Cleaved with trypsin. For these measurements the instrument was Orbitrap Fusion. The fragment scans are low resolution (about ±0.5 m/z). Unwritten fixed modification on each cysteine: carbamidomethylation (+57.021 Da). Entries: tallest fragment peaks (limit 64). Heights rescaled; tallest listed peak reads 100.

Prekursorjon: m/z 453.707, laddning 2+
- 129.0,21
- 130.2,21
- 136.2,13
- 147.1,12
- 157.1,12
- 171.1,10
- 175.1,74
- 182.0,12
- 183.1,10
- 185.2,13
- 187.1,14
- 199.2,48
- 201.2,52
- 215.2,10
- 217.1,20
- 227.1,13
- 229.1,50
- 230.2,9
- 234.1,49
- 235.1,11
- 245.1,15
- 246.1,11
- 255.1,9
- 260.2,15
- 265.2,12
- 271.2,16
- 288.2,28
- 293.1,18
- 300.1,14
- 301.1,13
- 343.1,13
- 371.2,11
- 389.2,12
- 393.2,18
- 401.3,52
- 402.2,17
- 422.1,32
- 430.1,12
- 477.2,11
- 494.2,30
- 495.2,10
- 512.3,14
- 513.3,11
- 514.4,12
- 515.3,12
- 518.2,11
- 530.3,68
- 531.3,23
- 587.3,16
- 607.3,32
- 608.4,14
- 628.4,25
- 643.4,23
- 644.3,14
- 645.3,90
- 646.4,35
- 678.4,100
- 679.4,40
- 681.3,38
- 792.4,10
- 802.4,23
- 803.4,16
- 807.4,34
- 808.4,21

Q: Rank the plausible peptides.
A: FNPDGNSR
Assignment confidence: fairly confident

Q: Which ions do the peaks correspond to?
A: 157.1 is y1-H2O+, 175.1 is y1+, 234.1 is a2+, 245.1 is b2-NH3+, 628.4 is b6-NH3+ or y6-NH3+, 645.3 is y6+, 646.4 is y6+ M+1

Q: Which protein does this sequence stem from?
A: Periplasmic binding protein (Tery_3943, Q10XQ2), residues 53 to 60.